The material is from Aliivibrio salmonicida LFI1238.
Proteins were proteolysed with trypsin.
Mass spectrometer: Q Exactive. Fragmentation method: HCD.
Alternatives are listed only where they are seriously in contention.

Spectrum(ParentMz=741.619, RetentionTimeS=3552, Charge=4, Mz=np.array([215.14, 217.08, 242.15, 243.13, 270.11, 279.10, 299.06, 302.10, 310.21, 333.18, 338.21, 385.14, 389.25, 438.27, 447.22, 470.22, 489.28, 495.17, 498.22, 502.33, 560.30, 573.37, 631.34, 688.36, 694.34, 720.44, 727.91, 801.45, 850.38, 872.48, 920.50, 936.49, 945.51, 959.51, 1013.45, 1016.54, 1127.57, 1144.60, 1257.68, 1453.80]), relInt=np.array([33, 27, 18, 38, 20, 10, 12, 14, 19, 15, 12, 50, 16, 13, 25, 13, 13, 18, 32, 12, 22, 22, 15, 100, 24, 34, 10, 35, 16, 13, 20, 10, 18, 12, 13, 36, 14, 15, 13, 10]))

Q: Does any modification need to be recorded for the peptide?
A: No, none.

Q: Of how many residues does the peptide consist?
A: 28 amino acid residues.

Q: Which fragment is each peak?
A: y3+ = 333.18, y4+ = 447.22, y5+ = 560.30, y6+ = 631.34, y7+ = 688.36, y8+ = 801.45, y9+ = 872.48, y10+ = 959.51, y11+ = 1016.54, y12+ = 1144.60, y13+ = 1257.68, y15+ = 1453.80, b2+ = 243.13, b7+ = 850.38, b8+ = 1013.45, y12-NH3+ = 1127.57, b3-H2O+ = 338.21, a2+ = 215.14, internal SE = 217.08, internal IQ = 242.15, internal PGD = 270.11, internal YD = 279.10, internal LPV = 310.21, internal PGDD = 385.14, internal PVIQ = 438.27, internal SEYD = 495.17, internal PGDDL = 498.22

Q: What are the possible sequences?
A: ELLSEYDYPGDDLPVIQGSALGALNGEK
Conf.: 0.99

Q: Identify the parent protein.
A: Elongation factor Tu (tuf, B6ENS0), residues 156 to 183.